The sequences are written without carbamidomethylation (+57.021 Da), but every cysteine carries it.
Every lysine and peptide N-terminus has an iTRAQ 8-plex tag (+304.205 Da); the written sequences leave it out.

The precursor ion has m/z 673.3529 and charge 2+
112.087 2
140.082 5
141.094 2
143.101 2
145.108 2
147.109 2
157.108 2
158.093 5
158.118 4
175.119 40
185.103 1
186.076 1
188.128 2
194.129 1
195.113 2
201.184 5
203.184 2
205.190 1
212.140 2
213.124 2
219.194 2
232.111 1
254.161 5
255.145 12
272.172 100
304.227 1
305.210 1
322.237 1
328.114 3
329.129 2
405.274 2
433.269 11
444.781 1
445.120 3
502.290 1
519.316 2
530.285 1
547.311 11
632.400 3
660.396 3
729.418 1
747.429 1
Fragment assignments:
  112.087 immonium R-17
  157.108 y1-18
  158.093 y1-17
  175.119 y1
  254.161 y2-18
  255.145 y2-17
  272.172 y2
  305.210 intact tag
  328.114 int PDD
  405.274 a1
  433.269 b1
  519.316 a2
  530.285 b2-17
  547.311 b2
  632.400 a3
  660.396 b3
  729.418 b4-18
  747.429 b4
Proposed peptides:
1. QNLSPDDPR, probability 0.99
Explained intensity: 81% | Bond coverage: 6 of 8 | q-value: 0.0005 | Protein: Cystatin E/M (Cst6, A6HZ42) | Order not fixed by the main ion series: P5-D7

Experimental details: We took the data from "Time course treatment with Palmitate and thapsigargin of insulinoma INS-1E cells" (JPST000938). The sample analysed here came from Rattus rattus. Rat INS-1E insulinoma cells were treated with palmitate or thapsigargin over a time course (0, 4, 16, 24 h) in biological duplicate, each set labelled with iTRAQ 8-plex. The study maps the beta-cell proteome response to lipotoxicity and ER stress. Sample conditions: material: INS-1E insulinoma cells; strain: INS-1E. Digestion protease: trypsin. The peptide ions were fragmented by HCD; the mass spectrometer was LTQ Orbitrap Velos.